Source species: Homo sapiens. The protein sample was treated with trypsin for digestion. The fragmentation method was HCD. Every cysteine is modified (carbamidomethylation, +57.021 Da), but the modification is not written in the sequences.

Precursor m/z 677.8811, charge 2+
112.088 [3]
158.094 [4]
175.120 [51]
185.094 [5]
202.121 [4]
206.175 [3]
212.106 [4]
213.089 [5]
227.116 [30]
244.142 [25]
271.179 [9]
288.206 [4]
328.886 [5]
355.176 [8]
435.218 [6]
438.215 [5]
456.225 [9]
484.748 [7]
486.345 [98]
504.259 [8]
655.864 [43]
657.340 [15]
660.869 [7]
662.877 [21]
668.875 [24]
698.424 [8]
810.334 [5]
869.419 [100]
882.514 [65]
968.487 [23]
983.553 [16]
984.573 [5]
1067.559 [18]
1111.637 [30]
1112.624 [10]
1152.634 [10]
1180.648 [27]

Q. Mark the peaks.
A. y1 +R = 175.12 | y2 +L = 288.21 | y4 +VV = 486.35 | y6 +PD = 698.42 | y8 +PS = 882.51 | y9 +T = 983.55 | b2 +SR = 244.14 | b6 = 657.34 | b8 +PD = 869.42 | b8(2+) = 435.22 | b9 +V = 968.49 | b9(2+) = 484.75 | b10 +V = 1067.56 | b11 +L = 1180.65 | y1-NH3 = 158.09 | y2-NH3 = 271.18 | b2-NH3 = 227.12 | b3-NH3 = 355.18 | b4-NH3 = 456.23 | prec-H2O(2+) = 668.88 | internal-PS = 185.09 | internal-PD = 213.09 | immonium R-NH3 = 112.09

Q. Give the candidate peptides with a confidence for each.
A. SRQTPSPDVVLR 99%

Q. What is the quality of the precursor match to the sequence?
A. +8.3 ppm, based on a calculated m/z of 677.8755.

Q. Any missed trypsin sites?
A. Cleavage did not occur after R2; the total is 1.

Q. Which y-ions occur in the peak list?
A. y1, y2, y4, y6, y8 and y9.